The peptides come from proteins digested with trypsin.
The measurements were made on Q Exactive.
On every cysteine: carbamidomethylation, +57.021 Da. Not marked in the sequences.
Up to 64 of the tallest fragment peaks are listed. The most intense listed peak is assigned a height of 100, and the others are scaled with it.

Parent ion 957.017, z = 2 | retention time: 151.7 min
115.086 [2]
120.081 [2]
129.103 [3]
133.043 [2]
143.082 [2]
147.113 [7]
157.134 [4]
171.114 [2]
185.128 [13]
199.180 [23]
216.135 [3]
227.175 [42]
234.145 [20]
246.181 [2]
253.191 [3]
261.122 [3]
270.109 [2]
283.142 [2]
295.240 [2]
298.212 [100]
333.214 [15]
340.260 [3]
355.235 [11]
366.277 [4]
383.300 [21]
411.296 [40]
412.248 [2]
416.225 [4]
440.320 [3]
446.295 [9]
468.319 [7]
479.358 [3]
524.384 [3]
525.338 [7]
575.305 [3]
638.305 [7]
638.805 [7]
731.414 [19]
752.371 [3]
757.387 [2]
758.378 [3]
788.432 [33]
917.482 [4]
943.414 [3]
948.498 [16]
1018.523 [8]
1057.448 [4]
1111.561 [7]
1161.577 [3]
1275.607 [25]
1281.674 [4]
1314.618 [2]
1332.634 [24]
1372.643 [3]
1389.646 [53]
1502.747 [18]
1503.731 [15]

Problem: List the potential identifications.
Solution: IIALLGGPCTEGPGMIVSK 99%

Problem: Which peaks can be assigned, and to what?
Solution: 129.103 = y1-H2O+, 133.043 = immonium C(cam), 147.113 = y1+, 157.134 = internal IA-CO, 171.114 = internal LG, 185.128 = internal IA, 199.180 = a2+, 216.135 = y2-H2O+, 227.175 = b2+, 234.145 = y2+, 298.212 = b3+, 333.214 = y3+, 355.235 = internal ALLG, 383.300 = a4+, 411.296 = b4+, 446.295 = y4+, 524.384 = b5+, 638.305 = y12++, 638.805 = y12++ M+1, 731.414 = y7+, 788.432 = y8+, 917.482 = y9+, 948.498 = precursor-NH3++, 1018.523 = y10+, 1275.607 = y12+, 1314.618 = y13-H2O+, 1332.634 = y13+, 1372.643 = y14-NH3+, 1389.646 = y14+, 1502.747 = y15+

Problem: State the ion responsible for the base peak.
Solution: m/z 298.212, ion b3+, the first 3 residues (IIA), charge 1+.

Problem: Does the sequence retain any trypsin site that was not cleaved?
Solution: No, none.

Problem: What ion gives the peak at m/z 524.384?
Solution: The ion b5+ accounts for m/z 524.384: the first 5 residues (IIALL), charge 1+.